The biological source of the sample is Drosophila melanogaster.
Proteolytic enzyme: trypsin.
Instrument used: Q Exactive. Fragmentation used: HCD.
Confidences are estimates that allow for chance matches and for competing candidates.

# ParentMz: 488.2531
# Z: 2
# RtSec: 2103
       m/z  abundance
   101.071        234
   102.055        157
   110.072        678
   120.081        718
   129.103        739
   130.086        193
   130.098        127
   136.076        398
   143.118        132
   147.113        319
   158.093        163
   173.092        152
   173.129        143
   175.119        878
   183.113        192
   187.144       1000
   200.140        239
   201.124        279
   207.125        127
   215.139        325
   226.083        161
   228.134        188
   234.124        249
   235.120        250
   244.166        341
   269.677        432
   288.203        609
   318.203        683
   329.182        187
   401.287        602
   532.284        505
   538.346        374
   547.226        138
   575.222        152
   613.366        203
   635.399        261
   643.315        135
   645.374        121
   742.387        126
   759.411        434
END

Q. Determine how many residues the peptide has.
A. Residues: 8.

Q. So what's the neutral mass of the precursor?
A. From (m/z − 1.00728) × 2 we get 974.492 Da.

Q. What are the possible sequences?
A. {"(pyro)-QNDPHLLR": "99%"}

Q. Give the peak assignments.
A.
ion	m/z
y1	175.119
y2	288.203
y3	401.287
y4	538.346
y4++	269.677
y5	635.399
y5++	318.203
b2	226.083
b5	575.222
y1-NH3	158.093
a5	547.226
immonium Q	101.071
immonium H	110.072

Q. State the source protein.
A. RecQ-like DNA helicase Blm (Blm, Q9VGI8), residues 540 to 547.

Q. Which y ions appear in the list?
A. y1, y2, y3, y4 and y5.

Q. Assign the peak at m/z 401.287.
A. The ion at m/z 401.287 is y3, corresponding to the last 3 residues (LLR), charge 1+.